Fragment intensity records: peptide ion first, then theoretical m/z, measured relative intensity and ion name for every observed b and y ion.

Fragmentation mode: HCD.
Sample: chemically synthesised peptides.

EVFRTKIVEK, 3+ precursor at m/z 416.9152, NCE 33
m/z 147.1128 | intensity 88 | assignment y1
m/z 229.1183 | intensity 23 | assignment b2
m/z 244.6576 | intensity 5 | assignment y4 2+
m/z 276.1554 | intensity 68 | assignment y2
m/z 375.2238 | intensity 78 | assignment y3
m/z 381.2189 | intensity 1 | assignment b6 2+
m/z 437.2794 | intensity 22 | assignment y7 2+
m/z 437.7609 | intensity 10 | assignment b7 2+
m/z 487.2951 | intensity 4 | assignment b8 2+
m/z 488.3079 | intensity 53 | assignment y4
m/z 510.8137 | intensity 100 | assignment y8 2+
m/z 532.2878 | intensity 5 | assignment b4
m/z 551.8164 | intensity 12 | assignment b9 2+
m/z 560.3478 | intensity 22 | assignment y9 2+
m/z 761.4304 | intensity 15 | assignment b6
m/z 874.5145 | intensity 30 | assignment b7
m/z 973.5829 | intensity 6 | assignment b8

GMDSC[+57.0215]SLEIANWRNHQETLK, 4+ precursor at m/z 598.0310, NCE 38
m/z 147.1128 | intensity 68 | assignment y1
m/z 189.0692 | intensity 65 | assignment b2
m/z 260.1969 | intensity 35 | assignment y2
m/z 304.0962 | intensity 27 | assignment b3
m/z 361.2445 | intensity 48 | assignment y3
m/z 391.1282 | intensity 7 | assignment b4
m/z 490.2871 | intensity 37 | assignment y4
m/z 606.3176 | intensity 19 | assignment y9 2+
m/z 618.3457 | intensity 29 | assignment y5
m/z 663.3391 | intensity 38 | assignment y10 2+
m/z 698.8577 | intensity 90 | assignment y11 2+
m/z 755.3997 | intensity 95 | assignment y12 2+
m/z 755.4046 | intensity 95 | assignment y6
m/z 819.9210 | intensity 100 | assignment y13 2+
m/z 869.4476 | intensity 20 | assignment y7
m/z 876.4630 | intensity 38 | assignment y14 2+
m/z 919.9790 | intensity 45 | assignment y15 2+
m/z 1025.5487 | intensity 7 | assignment y8

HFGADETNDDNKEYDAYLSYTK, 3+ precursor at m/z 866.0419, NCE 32
m/z 147.1128 | intensity 21 | assignment y1
m/z 248.1605 | intensity 43 | assignment y2
m/z 285.1346 | intensity 100 | assignment b2
m/z 342.1561 | intensity 7 | assignment b3
m/z 411.2238 | intensity 30 | assignment y3
m/z 413.1932 | intensity 13 | assignment b4
m/z 498.2558 | intensity 56 | assignment y4
m/z 528.2201 | intensity 23 | assignment b5
m/z 611.3399 | intensity 23 | assignment y5
m/z 657.2627 | intensity 18 | assignment b6
m/z 690.8377 | intensity 8 | assignment y11 2+
m/z 737.2975 | intensity 17 | assignment b13 2+
m/z 747.8592 | intensity 7 | assignment y12 2+
m/z 758.3104 | intensity 11 | assignment b7
m/z 774.4033 | intensity 18 | assignment y6
m/z 818.8292 | intensity 8 | assignment b14 2+
m/z 845.4404 | intensity 26 | assignment y7
m/z 872.3533 | intensity 9 | assignment b8
m/z 876.3426 | intensity 9 | assignment b15 2+
m/z 911.8612 | intensity 9 | assignment b16 2+
m/z 960.4673 | intensity 25 | assignment y8
m/z 970.4315 | intensity 9 | assignment y16 2+
m/z 987.3802 | intensity 16 | assignment b9
m/z 993.3928 | intensity 9 | assignment b17 2+
m/z 1092.4662 | intensity 6 | assignment y18 2+
m/z 1102.4072 | intensity 25 | assignment b10
m/z 1123.5306 | intensity 43 | assignment y9
m/z 1127.9847 | intensity 5 | assignment y19 2+
m/z 1156.4955 | intensity 24 | assignment y20 2+
m/z 1216.4502 | intensity 18 | assignment b11
m/z 1230.0297 | intensity 12 | assignment y21 2+
m/z 1252.5732 | intensity 36 | assignment y10
m/z 1380.6682 | intensity 7 | assignment y11
m/z 1494.7111 | intensity 5 | assignment y12
m/z 1724.7650 | intensity 4 | assignment y14

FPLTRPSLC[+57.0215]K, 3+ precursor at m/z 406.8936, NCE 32
m/z 147.1128 | intensity 28 | assignment y1
m/z 245.1284 | intensity 5 | assignment b2
m/z 302.6598 | intensity 1 | assignment y5 2+
m/z 307.1435 | intensity 26 | assignment y2
m/z 420.2275 | intensity 3 | assignment y3
m/z 431.2342 | intensity 50 | assignment y7 2+
m/z 487.7762 | intensity 100 | assignment y8 2+
m/z 507.2596 | intensity 2 | assignment y4
m/z 536.3026 | intensity 52 | assignment y9 2+
m/z 604.3123 | intensity 12 | assignment y5
m/z 760.4134 | intensity 2 | assignment y6
m/z 861.4611 | intensity 19 | assignment y7
m/z 912.5302 | intensity 1 | assignment b8
m/z 974.5452 | intensity 10 | assignment y8